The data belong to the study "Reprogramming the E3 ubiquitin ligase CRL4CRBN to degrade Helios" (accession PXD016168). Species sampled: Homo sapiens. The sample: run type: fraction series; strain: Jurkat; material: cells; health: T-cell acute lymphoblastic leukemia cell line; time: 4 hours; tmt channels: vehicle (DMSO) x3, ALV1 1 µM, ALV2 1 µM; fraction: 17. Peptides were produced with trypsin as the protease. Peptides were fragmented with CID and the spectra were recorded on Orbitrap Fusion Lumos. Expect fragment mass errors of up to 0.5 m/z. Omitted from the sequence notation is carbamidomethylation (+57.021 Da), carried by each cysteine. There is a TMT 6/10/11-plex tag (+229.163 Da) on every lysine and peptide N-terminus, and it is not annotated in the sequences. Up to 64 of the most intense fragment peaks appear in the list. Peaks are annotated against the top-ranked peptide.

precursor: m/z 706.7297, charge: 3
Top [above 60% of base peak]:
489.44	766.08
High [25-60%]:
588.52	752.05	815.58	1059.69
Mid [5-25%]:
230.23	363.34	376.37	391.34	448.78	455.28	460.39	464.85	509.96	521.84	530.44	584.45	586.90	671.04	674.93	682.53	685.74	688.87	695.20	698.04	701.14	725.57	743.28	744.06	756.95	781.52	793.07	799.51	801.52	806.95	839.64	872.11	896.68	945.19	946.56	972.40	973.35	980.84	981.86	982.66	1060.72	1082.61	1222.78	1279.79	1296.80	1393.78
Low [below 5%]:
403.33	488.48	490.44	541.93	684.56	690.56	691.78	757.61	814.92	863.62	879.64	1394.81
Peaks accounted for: [(376.37, "y1 +K"), (489.44, "y2 +L"), (588.52, "y3 +V"), (725.57, "y4 +H"), (363.34, "y4²⁺"), (839.64, "y5 +N"), (896.68, "y6 +G"), (448.78, "y6²⁺"), (586.90, "y8²⁺ +LY"), (455.28, "b3 +PGA"), (584.45, "b4 +E"), (799.51, "b6 +QS"), (946.56, "b7 +F"), (1222.78, "b9 +LY"), (1279.79, "b10 +G"), (1393.78, "b11 +N"), (766.08, "b12²⁺ +H"), (815.58, "b13²⁺ +V"), (872.11, "b14²⁺ +L"), (879.64, "y6-NH3"), (695.20, "y10-H2O²⁺"), (781.52, "b6-H2O"), (464.85, "b7-H2O²⁺"), (756.95, "b12-H2O²⁺"), (684.56, "a5"), (530.44, "y7²⁺ or b8²⁺"), (1059.69, "y7 or b8"), (701.14, "prec-H2O³⁺"), (490.44, "y2 iso1"), (1394.81, "b11 iso1")]
Match: PGAEQSFLYGNHVLK [very strong, 99%]
PTMs: only the fixed ones; Theoretical neutral mass: 2117.1675 Da; Error: -0.1 ppm; Backbone bonds with an ion: 10 of 14; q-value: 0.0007; Source protein: 60S ribosome subunit biogenesis protein NIP7 homolog (NIP7, Q9Y221); Position in protein: 101-115; Order not fixed by the main ion series: P1-A3, Q5-S6, L8-Y9